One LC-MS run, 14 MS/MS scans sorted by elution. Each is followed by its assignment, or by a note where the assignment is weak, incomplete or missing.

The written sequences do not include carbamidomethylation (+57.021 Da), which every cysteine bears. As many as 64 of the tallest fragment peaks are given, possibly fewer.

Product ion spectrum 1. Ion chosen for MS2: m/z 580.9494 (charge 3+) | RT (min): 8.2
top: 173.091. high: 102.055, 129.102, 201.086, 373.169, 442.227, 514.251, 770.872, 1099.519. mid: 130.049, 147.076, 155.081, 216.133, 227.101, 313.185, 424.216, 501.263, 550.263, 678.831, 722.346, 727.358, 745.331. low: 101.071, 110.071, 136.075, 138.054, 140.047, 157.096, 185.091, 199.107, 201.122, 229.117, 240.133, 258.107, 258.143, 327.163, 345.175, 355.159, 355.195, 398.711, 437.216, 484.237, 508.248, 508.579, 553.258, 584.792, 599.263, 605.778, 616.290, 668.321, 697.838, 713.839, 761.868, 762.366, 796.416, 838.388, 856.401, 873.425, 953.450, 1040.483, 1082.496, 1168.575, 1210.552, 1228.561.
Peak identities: y5(2+) at 216.133, y9(2+) at 484.237, y14(2+) at 770.872, b2 at 201.086, y1-H2O at 129.102, y2-NH3 at 201.122, y14-H2O(2+) at 761.868, y14-NH3(2+) at 762.366, a1 at 102.055, a2 at 173.091
Hits:
1. Q[Deamidated]AITDMLTM[Oxidation]CKAAAAK (20%)
2. ISSPPYSFEREWSR (10%)

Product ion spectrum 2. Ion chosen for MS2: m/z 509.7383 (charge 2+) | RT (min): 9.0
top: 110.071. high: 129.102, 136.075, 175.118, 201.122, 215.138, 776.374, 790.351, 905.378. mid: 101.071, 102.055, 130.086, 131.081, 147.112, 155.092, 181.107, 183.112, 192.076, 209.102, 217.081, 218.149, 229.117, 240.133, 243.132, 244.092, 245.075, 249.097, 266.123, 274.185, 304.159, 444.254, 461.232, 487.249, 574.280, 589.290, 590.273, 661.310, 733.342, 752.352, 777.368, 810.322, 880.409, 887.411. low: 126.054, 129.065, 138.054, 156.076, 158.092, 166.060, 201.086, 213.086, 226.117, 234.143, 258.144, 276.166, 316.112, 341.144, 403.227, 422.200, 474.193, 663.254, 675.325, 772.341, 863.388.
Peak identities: y1 at 147.112, y2 at 218.149, y4 at 461.232, y5 at 590.273, y6 at 661.310, y7 at 790.351, y8 at 905.378, b2 at 229.117, y1-H2O at 129.102, y1-NH3 at 130.086, y7-H2O at 772.341, a2 at 201.122, int(DEA) at 316.112, imm E at 102.055
Hits:
1. LDEAENEAK (99%)
Mods: none
Precursor mass error: +0.6 ppm
Bond coverage: 7 of 8
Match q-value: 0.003
Cleavage: one end was not made by the enzyme

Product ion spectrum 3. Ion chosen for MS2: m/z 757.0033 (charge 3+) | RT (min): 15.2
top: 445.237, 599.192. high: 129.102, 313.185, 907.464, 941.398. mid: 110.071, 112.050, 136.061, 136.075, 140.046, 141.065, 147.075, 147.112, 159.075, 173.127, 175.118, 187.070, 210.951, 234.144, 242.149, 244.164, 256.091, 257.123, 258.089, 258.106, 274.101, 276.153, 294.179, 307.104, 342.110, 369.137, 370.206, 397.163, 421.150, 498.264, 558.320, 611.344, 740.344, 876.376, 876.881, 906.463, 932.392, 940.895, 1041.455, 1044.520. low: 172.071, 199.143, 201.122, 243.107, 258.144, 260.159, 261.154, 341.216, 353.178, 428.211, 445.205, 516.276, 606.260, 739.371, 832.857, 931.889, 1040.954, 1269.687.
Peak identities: y1 at 147.112, y2 at 234.144, y14(2+) at 832.857, y15(2+) at 876.376, y16(2+) at 940.895, y18(2+) at 1040.954, b2 at 187.070, b3 at 274.101, y1-H2O at 129.102, y16-H2O(2+) at 931.889, b3-H2O at 256.091, a2 at 159.075, y15(2+) iso1 at 876.881, y16-H2O(2+) iso1 at 932.392, y16(2+) iso1 at 941.398, y18(2+) iso1 at 1041.455
Hits:
1. GESIESSEGEKEEQQEQESK at M+2 (90%)
Mods: none
Bond coverage: 7 of 19

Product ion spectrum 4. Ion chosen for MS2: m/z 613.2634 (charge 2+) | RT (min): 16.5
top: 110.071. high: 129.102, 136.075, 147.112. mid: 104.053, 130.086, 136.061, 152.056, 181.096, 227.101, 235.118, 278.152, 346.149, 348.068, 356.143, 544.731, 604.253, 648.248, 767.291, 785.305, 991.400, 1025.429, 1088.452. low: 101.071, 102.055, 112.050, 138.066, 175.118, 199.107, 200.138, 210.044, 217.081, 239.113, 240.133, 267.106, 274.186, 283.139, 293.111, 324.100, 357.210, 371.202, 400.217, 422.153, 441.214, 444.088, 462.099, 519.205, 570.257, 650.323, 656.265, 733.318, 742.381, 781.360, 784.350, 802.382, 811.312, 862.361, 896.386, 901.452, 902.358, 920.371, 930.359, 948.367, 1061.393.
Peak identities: y1 at 147.112, y2 at 278.152, y3 at 441.214, y4 at 570.257, y5 at 733.318, y6 at 862.361, y7 at 991.400, y8 at 1088.452, y8(2+) at 544.731, b2 at 235.118, b5 at 656.265, b6 at 785.305, b7 at 948.367, y1-H2O at 129.102, y1-NH3 at 130.086, b3-H2O at 346.149, b6-H2O at 767.291, b7-H2O at 930.359, b8-H2O at 1061.393, a7 at 920.371, precursor-H2O(2+) at 604.253, int(PE-CO) at 199.107, int(PE) at 227.101, int(EY) at 293.111, int(PEE) at 356.143, int(EEY) at 422.153, int(PEEY) at 519.205, int(PEEYE) at 648.248, int(PEEYEY) at 811.312, imm E at 102.055, imm M at 104.053, imm H at 110.071, imm Y at 136.075
Hits:
1. HPEEYEYMK (99%)
Mods: none
Precursor mass error: +0.1 ppm
Bond coverage: 8 of 8
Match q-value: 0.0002
Cleavage: one end was not made by the enzyme

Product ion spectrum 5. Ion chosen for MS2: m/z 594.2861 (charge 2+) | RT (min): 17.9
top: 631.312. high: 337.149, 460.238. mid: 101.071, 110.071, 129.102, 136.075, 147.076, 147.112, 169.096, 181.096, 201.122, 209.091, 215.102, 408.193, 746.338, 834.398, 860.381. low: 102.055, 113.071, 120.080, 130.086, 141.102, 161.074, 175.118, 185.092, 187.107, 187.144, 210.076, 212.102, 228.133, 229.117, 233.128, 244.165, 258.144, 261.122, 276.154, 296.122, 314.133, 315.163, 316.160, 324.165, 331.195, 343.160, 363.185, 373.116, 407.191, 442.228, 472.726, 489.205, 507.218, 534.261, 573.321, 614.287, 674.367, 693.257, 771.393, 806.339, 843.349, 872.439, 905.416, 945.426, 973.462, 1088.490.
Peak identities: y1 at 175.118, y5 at 534.261, y6 at 631.312, y6(2+) at 316.160, y7 at 746.338, y8 at 860.381, y9 at 973.462, y10 at 1088.490, b2 at 215.102, b4 at 442.228, y6-NH3 at 614.287, y8-NH3 at 843.349, a2 at 187.107, int(DIN) at 343.160
Hits:
1. VDINDPNSASR (99%)
Mods: none
Precursor mass error: -0.2 ppm
Bond coverage: 7 of 10
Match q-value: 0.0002
Cleavage: one end was not made by the enzyme

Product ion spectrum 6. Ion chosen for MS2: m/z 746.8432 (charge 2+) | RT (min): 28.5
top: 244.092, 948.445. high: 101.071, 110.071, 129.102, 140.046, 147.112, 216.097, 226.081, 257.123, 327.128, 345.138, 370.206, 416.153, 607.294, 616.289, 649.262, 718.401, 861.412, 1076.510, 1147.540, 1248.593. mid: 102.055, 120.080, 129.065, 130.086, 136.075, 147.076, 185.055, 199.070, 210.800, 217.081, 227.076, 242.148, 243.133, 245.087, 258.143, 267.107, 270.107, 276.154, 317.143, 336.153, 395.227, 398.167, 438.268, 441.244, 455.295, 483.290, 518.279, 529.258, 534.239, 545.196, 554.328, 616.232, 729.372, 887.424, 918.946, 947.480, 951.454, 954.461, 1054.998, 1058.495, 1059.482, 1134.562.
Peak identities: y1 at 147.112, y2 at 276.154, y6 at 616.289, y7 at 729.372, y9 at 947.480, y10 at 1076.510, y11(2+) at 607.294, b3 at 416.153, b4 at 545.196, b5 at 616.232, y1-H2O at 129.102, y1-NH3 at 130.086, y2-H2O at 258.143, y10-NH3 at 1059.482, int(GPD) at 270.107, imm E at 102.055, imm H at 110.071, imm F at 120.080, imm Y at 136.075
Hits:
1. YDHEAFLGPDAEK at M+1 (99%)
Mods: none
Bond coverage: 8 of 12
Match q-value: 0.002

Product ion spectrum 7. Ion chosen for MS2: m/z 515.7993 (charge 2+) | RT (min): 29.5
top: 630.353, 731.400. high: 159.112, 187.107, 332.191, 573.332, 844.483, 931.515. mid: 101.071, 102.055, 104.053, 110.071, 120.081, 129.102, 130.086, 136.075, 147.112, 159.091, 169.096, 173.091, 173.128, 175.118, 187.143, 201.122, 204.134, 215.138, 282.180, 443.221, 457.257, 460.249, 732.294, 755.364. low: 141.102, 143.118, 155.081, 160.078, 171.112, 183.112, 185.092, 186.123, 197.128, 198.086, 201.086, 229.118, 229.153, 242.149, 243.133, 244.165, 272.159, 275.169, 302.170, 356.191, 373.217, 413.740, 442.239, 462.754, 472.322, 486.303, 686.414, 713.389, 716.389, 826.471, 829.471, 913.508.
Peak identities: y1 at 147.112, y2 at 204.134, y3 at 275.169, y4 at 332.191, y5 at 460.249, y6 at 573.332, y7 at 630.353, y8 at 731.400, y9 at 844.483, y10 at 931.515, b2 at 187.107, y1-H2O at 129.102, y1-NH3 at 130.086, y2-H2O at 186.123, y5-NH3 at 443.221, y8-H2O at 713.389, y9-H2O at 826.471, y9-H2O(2+) at 413.740, y10-H2O at 913.508, y10-H2O(2+) at 457.257, b2-H2O at 169.096, b3-H2O at 282.180, a2 at 159.112, int(GL-CO) at 143.118, int(GL) at 171.112, int(SL-CO) at 173.128, int(SL-H2O) at 183.112, int(LT-CO) at 187.143, int(LT-H2O) at 197.128, int(SL) at 201.122, int(LT) at 215.138, int(LQ) at 242.149, int(LTG) at 272.159, int(SLT) at 302.170, int(GLQG) at 356.191, imm Q at 101.071
Hits:
1. VSLTGLQGAGK (99%)
Mods: none
Precursor mass error: +2.1 ppm
Bond coverage: 10 of 10
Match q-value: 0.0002
Cleavage: one end was not made by the enzyme

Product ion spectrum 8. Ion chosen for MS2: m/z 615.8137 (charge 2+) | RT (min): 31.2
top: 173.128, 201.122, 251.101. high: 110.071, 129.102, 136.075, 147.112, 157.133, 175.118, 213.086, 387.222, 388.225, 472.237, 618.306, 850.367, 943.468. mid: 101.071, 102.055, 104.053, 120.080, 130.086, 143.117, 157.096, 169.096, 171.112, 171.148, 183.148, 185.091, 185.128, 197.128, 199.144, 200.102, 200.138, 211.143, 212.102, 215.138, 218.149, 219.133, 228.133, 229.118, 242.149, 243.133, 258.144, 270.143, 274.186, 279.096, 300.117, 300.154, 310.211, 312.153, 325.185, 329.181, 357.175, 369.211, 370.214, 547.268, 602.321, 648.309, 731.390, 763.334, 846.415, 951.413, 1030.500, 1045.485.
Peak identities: y1 at 147.112, y2 at 218.149, y5 at 547.268, y6 at 618.306, y7 at 731.390, y8 at 846.415, y9 at 943.468, y9(2+) at 472.237, y10 at 1030.500, b2 at 201.122, y1-H2O at 129.102, y1-NH3 at 130.086, y2-H2O at 200.138, y3-H2O at 329.181, b3-H2O at 270.143, a2 at 173.128, int(SPD) at 300.117, int(DLA) at 300.154, imm E at 102.055
Hits:
1. SLSPDLAAEEAK (99%)
Mods: none
Precursor mass error: -0.9 ppm
Bond coverage: 8 of 11
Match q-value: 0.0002
Cleavage: one end was not made by the enzyme

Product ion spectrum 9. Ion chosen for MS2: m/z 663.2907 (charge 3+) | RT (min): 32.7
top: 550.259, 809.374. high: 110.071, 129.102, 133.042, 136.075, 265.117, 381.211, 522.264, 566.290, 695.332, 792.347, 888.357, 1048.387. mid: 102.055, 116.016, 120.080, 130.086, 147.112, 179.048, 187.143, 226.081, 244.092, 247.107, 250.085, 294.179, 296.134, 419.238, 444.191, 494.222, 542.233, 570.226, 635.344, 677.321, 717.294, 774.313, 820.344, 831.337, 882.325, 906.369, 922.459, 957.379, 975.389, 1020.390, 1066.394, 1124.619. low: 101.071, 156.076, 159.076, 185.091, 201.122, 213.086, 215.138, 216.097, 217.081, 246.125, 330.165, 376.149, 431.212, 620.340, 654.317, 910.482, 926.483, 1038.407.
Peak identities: y1 at 147.112, y2 at 294.179, y3 at 381.211, y5 at 566.290, y6 at 695.332, y7 at 809.374, y8 at 922.459, b9 at 906.369, b10 at 1066.394, y1-H2O at 129.102, y1-NH3 at 130.086, y6-H2O at 677.321, y7-NH3 at 792.347, b3-H2O at 376.149, b5-H2O at 570.226, b6-H2O at 717.294, b7-H2O at 774.313, b8-H2O at 831.337, b9-H2O at 888.357, b10-H2O at 1048.387, a1 at 102.055, a2 at 265.117, a10 at 1038.407, int(TG) at 159.076, int(QS) at 216.097, int(NE-H2O) at 226.081, int(NE) at 244.092, int(TGH) at 296.134, imm Q at 101.071, imm H at 110.071, imm F at 120.080, imm C(cam) at 133.042, imm Y at 136.075
Hits:
1. EYTGHFGGGCINEGQSFK (90%)
Mods: only the fixed ones
Precursor mass error: -1.4 ppm
Bond coverage: 8 of 17
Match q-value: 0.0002
Cleavage: one end was not made by the enzyme

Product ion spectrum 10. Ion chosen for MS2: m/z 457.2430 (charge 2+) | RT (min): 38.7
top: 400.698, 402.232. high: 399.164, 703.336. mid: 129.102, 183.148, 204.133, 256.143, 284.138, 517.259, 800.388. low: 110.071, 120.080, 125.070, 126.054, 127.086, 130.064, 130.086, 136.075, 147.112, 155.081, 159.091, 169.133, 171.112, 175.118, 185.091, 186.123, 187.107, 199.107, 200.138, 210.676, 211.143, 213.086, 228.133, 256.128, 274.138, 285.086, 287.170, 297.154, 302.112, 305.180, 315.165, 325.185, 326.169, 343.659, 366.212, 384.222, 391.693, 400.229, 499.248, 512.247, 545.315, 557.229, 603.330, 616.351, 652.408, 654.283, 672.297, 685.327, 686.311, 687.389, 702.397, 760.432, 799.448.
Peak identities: y1 at 147.112, y2 at 204.133, y3 at 305.180, y4 at 402.232, y5 at 517.259, y6 at 703.336, y7 at 800.388, y7(2+) at 400.698, b2 at 211.143, b4 at 512.247, y1-H2O at 129.102, y1-NH3 at 130.086, y2-H2O at 186.123, y2-NH3 at 187.107, y3-H2O at 287.170, y4-H2O at 384.222, y5-H2O at 499.248, y6-H2O at 685.327, y6-NH3 at 686.311, y6-NH3(2+) at 343.659, y7-H2O(2+) at 391.693, a2 at 183.148, int(PT-CO) at 171.112, int(DP-CO) at 185.091, int(PT) at 199.107, int(DP) at 213.086, int(PTG) at 256.128, int(PW-CO) at 256.143, int(PW) at 284.138, int(WD) at 302.112, int(PWD) at 399.164, int(PWDPTG) at 654.283, imm W at 159.091
Hits:
1. LPWDPTGK (99%)
Mods: none
Precursor mass error: +1.0 ppm
Bond coverage: 7 of 7
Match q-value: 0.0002
Cleavage: one end was not made by the enzyme

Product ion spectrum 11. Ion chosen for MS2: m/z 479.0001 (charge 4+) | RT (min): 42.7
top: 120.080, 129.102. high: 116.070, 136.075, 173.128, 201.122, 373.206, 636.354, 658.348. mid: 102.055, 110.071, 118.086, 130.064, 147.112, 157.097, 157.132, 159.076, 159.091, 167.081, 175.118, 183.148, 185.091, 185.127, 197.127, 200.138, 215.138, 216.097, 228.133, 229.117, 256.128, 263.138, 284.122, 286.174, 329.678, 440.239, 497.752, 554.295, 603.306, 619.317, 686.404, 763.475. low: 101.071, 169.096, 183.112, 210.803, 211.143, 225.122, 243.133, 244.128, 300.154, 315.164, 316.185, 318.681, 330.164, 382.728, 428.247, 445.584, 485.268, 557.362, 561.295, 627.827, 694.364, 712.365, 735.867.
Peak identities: y1 at 175.118, y5 at 636.354, y5(2+) at 318.681, y6(2+) at 382.728, y8(2+) at 497.752, y9(2+) at 554.295, y10(2+) at 627.827, y12(2+) at 735.867, b2 at 201.122, b3 at 330.164, y10-NH3(2+) at 619.317, b2-H2O at 183.112, a2 at 173.128, imm Q at 101.071, imm E at 102.055, imm H at 110.071, imm F at 120.080
Hits:
1. TVELDTFLN[Deamidated]DKPVQHR (95%)
Mods: deamidation on N9
Precursor mass error: +1.2 ppm
Bond coverage: 9 of 15
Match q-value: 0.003

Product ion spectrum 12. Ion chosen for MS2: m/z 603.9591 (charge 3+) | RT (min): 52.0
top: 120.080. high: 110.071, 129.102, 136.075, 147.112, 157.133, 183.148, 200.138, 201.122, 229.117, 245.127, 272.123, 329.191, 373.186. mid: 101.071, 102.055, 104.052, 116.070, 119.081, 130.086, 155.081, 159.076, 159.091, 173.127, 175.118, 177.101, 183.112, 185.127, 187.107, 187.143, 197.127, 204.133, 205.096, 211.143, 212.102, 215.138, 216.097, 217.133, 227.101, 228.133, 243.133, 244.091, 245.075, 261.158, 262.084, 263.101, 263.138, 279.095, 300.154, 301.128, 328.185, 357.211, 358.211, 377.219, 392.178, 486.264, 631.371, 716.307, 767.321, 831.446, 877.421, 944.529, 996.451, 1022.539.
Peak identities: y1 at 147.112, y3 at 377.219, b2 at 245.127, b6 at 716.307, y1-H2O at 129.102, y1-NH3 at 130.086, a2 at 217.133, imm E at 102.055, imm M at 104.052, imm H at 110.071, imm F at 120.080, imm Y at 136.075
Hits:
1. FPHYGNVNEDFIMVK (35%)

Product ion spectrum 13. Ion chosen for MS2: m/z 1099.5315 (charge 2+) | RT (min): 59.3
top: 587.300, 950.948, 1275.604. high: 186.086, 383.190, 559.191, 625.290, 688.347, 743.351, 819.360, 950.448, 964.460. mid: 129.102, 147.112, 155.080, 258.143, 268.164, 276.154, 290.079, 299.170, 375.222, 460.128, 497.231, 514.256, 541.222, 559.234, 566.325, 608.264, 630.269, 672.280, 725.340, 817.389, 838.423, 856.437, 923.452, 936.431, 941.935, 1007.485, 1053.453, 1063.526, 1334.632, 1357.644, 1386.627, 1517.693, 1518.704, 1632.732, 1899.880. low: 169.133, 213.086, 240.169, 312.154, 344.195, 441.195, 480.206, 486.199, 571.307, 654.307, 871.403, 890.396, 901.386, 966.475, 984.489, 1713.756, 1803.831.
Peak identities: y1 at 147.112, y2 at 276.154, y3 at 375.222, y5 at 587.300, y6 at 688.347, y7 at 817.389, y8 at 964.460, y9 at 1063.526, y11 at 1275.604, y13 at 1517.693, y14 at 1632.732, y17 at 1899.880, y17(2+) at 950.448, b2 at 186.086, b3 at 299.170, b6 at 566.325, b9 at 923.452, y1-H2O at 129.102, y2-H2O at 258.143, y12-NH3 at 1386.627, y17-NH3(2+) at 941.935, int(PG) at 155.080, int(PD) at 213.086, int(LPG) at 268.164, int(PDV) at 312.154, int(PGID) at 383.190, int(PDVE) at 441.195, int(PGIDN) at 497.231, int(PGIDNQ) at 625.290, y17(2+) iso1 at 950.948, y13 iso1 at 1518.704
Hits:
1. ANLPGIDNQPDVFETPDVEK (99%)
Mods: none
Precursor mass error: -2.5 ppm
Bond coverage: 13 of 19
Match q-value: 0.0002
Cleavage: one end was not made by the enzyme

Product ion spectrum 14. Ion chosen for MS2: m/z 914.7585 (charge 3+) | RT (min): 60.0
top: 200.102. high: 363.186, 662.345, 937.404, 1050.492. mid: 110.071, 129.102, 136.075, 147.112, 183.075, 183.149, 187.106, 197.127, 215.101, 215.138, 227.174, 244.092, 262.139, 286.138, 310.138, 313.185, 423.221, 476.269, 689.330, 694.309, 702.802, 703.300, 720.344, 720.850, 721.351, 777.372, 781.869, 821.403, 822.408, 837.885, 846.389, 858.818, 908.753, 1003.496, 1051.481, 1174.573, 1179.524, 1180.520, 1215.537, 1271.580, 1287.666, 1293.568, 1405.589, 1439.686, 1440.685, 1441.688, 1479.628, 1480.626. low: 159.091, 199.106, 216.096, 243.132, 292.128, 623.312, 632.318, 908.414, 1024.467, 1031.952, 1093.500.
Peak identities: y1 at 147.112, y2 at 262.139, y3 at 363.186, y4 at 476.269, y5 at 662.345, y6 at 777.372, y7 at 937.404, y8 at 1050.492, y9 at 1179.524, y10 at 1293.568, y12 at 1479.628, y17(2+) at 1024.467, y21(2+) at 1271.580, b2 at 200.102, b3 at 313.185, b6 at 694.309, b7 at 822.408, b12(2+) at 689.330, b14(2+) at 781.869, b15(2+) at 846.389, y1-H2O at 129.102, b2-NH3 at 183.075, b15-NH3(2+) at 837.885, b18-NH3(2+) at 1031.952, precursor-H2O(3+) at 908.414, precursor-NH3(3+) at 908.753, int(TL-H2O) at 197.127, int(PT) at 199.106, int(TL) at 215.138, int(NE-CO) at 216.096, int(LE) at 243.132, int(NE) at 244.092, imm H at 110.071, imm W at 159.091, y9 iso1 at 1180.520, y12 iso1 at 1480.626
Hits:
1. AQLEDHKPTLEDANELCDWLTDK at M+1 (90%)
Mods: only the fixed ones
Bond coverage: 16 of 22
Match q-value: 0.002

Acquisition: Organism(s): Actinia fragacea. Sample conditions: extract: SDT buffer protein extract, trypsin digest. Cleaved with trypsin. Instrument | Q Exactive HF.